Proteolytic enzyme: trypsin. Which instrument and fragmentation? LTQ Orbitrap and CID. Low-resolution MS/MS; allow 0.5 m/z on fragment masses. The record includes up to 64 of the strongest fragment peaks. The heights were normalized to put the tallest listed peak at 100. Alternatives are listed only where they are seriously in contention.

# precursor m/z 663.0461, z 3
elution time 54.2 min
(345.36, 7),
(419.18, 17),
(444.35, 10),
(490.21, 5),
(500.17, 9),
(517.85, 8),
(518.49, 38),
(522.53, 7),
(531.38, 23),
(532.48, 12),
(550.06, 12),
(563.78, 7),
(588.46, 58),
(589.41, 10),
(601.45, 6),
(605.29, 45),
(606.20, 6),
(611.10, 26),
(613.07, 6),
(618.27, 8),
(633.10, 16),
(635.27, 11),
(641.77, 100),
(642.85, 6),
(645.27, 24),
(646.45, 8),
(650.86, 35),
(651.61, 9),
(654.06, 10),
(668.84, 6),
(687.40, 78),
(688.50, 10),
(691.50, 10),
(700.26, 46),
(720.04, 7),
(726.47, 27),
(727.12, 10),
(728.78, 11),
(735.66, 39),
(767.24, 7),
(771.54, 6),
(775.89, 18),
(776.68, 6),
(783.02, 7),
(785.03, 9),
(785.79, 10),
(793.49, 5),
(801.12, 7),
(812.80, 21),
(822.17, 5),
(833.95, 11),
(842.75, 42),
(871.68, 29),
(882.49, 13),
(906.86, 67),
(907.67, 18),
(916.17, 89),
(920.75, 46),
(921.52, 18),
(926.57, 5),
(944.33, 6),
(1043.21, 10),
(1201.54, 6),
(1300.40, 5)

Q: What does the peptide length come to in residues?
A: 20 amino acid residues.

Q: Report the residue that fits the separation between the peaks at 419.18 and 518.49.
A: The gap is 99.31, which matches valine (V), residue mass 99.07.

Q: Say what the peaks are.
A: 345.36 y3; 419.18 b4; 444.35 y4; 500.17 b5-H2O; 518.49 b5; 531.38 y5; 588.46 y6; 589.41 y6 iso1; 601.45 b12 2+; 633.10 b6; 641.77 b13-H2O 2+; 650.86 b13 2+; 687.40 y7; 688.50 y7 iso1; 691.50 b14-H2O 2+; 700.26 b14 2+; 720.04 b15-H2O 2+; 726.47 y15-H2O 2+; 728.78 b15 2+; 735.66 y15 2+; 785.03 y16 2+; 822.17 b17 2+; 842.75 y17 2+; 871.68 b18 2+; 916.17 y18 2+; 920.75 b19 2+; 944.33 b9; 1201.54 b12

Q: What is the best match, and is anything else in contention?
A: GVFDVDPLTVGTVVGSVVVK - 99%